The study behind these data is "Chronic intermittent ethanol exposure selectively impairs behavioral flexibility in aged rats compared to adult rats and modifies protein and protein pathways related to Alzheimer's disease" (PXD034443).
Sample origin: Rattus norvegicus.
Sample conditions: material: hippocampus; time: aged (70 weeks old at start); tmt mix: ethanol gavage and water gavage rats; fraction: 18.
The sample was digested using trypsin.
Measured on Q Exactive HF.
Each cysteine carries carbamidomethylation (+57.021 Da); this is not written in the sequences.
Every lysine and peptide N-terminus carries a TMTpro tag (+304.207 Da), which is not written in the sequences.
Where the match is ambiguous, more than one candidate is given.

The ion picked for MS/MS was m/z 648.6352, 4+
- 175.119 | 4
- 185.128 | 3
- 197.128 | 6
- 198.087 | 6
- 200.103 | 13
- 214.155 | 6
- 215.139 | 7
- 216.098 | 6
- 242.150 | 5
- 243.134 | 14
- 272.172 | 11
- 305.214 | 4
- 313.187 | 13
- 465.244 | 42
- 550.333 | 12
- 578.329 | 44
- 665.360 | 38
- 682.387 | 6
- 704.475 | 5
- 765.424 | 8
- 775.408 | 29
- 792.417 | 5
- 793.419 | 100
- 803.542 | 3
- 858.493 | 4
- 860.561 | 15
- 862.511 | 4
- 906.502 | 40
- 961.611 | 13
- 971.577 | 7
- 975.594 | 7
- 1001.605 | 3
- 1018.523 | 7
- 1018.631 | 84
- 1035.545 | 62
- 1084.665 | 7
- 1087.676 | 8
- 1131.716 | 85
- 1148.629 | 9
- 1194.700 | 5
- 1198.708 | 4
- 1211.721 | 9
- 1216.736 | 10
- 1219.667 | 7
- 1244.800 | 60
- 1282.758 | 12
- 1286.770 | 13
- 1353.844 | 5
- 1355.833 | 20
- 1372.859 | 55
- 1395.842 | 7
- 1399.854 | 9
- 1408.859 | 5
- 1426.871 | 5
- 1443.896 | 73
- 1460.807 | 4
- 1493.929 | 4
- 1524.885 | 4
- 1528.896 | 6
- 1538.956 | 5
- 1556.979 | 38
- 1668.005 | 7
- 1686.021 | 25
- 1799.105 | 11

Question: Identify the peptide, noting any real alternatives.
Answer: CISQLELAQLIGTGVKPR (confidence 0.99)

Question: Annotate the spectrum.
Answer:
175.119 → y1
185.128 → internal LA
198.087 → internal SQ-H2O
200.103 → internal AQ
214.155 → internal QL-CO
215.139 → internal LE-CO
216.098 → internal SQ
242.150 → internal QL
243.134 → internal LE
272.172 → y2
305.214 → cleaved tag
313.187 → internal LAQ
465.244 → b1
550.333 → a2
578.329 → b2
665.360 → b3
704.475 → y3
765.424 → a4
775.408 → b4-H2O
793.419 → b4
803.542 → y4
860.561 → y5
906.502 → b5
961.611 → y6
1001.605 → y7-NH3
1018.523 → b6-NH3
1018.631 → y7
1035.545 → b6
1131.716 → y8
1148.629 → b7
1219.667 → b8
1244.800 → y9
1355.833 → y10-NH3
1372.859 → y10
1426.871 → y11-NH3
1443.896 → y11
1460.807 → b10
1538.956 → y12-H2O
1556.979 → y12
1668.005 → y13-H2O
1686.021 → y13
1799.105 → y14